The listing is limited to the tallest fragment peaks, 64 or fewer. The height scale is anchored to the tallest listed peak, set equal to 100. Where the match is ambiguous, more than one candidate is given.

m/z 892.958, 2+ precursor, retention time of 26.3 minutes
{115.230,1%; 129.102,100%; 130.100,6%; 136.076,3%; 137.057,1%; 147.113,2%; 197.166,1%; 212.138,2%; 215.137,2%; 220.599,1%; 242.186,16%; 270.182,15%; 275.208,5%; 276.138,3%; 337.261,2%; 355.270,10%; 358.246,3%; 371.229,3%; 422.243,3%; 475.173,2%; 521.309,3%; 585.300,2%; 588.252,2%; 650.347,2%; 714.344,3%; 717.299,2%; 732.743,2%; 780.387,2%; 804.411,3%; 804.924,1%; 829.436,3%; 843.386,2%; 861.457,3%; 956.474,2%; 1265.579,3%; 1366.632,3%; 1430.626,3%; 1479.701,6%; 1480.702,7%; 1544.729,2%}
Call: IKLTDEEIEEYM(+15.99)KK
Assignment confidence: confident
PTMs: oxidation on M12
Calculated monoisotopic mass: 1783.8914 Da
Intensity explained: 70%
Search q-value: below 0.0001
Measured neutral mass: 1783.901 Da
Order not fixed by the main ion series: I1-K2, T4-E7
Peak annotations: 129.102 y(1)-H2O, 136.076 Y immonium, 147.113 y(1), 242.186 b(2), 275.208 y(2), 337.261 b(3)-H2O, 355.270 b(3), 358.246 y(3)-CH4SO, 422.243 y(3), 521.309 y(4)-CH4SO, 585.300 y(4), 650.347 y(5)-CH4SO, 714.344 y(5), 829.436 b(7), 843.386 y(6), 956.474 y(7), 1366.632 y(11)-CH4SO, 1430.626 y(11)

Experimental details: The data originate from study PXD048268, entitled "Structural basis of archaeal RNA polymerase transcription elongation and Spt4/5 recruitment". The sample derives from Pyrococcus furiosus. The sample: material: His-tag affinity eluate from cell lysate; genotype: His-tagged rpoD (RNA polymerase subunit D); treatment: pulldown bait: His-tagged RNA polymerase; time: 12 hours growth; medium: half-strength SME with yeast extract, peptone, pyruvate; setting: 95 °C, anaerobic. Enzymatic digestion was performed using trypsin. Spectra were acquired on Q Exactive HF.